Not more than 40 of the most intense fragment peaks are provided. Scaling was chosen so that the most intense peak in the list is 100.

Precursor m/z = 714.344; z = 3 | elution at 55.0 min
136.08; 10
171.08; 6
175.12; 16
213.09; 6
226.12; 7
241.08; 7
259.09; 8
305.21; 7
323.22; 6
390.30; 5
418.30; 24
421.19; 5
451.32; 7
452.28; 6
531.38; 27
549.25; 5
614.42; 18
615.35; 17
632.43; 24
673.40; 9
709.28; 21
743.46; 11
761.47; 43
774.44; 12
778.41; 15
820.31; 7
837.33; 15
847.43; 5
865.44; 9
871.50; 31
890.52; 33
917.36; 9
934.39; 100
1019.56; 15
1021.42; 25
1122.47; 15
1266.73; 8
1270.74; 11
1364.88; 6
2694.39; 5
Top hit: [+304.2071]-ILTEEETSPQC[+57.0215]QMDR
Estimated confidence: 99%
Modified residues: a TMTpro tag on the N-terminus and carbamidomethylation on C11 | Matched intensity: 73% | Backbone bonds with an ion: 13 of 14 | Protein: NCK interacting protein with SH3 domain (Nckipsd, D3ZWX4) | Position in protein: 739-753 | Protein's organism: Rattus norvegicus | Stretches of unproven order: M13-D14
Explained peaks:
| m/z | ion |
|---|---|
| 175.12 | y1 |
| 226.12 | int(PQ) |
| 241.08 | int(EE-H2O) |
| 259.09 | int(EE) |
| 305.21 | cleaved tag |
| 390.30 | a1 |
| 418.30 | b1 |
| 421.19 | y3 |
| 531.38 | b2 |
| 549.25 | y4 |
| 614.42 | b3-H2O |
| 632.43 | b3 |
| 709.28 | y5 |
| 743.46 | b4-H2O |
| 761.47 | b4 |
| 820.31 | y6-NH3 |
| 837.33 | y6 |
| 890.52 | b5 |
| 917.36 | y7-NH3 |
| 934.39 | y7 |
| 1019.56 | b6 |
| 1021.42 | y8 |
| 1122.47 | y9 |

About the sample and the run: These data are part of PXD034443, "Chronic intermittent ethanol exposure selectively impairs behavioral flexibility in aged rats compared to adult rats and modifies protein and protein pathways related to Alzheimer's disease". The sample analysed here came from Rattus norvegicus. The sample: material: hippocampus; time: aged (70 weeks old at start); tmt mix: ethanol gavage and water gavage rats; fraction: 14. Digestion: trypsin. Measured on Q Exactive HF.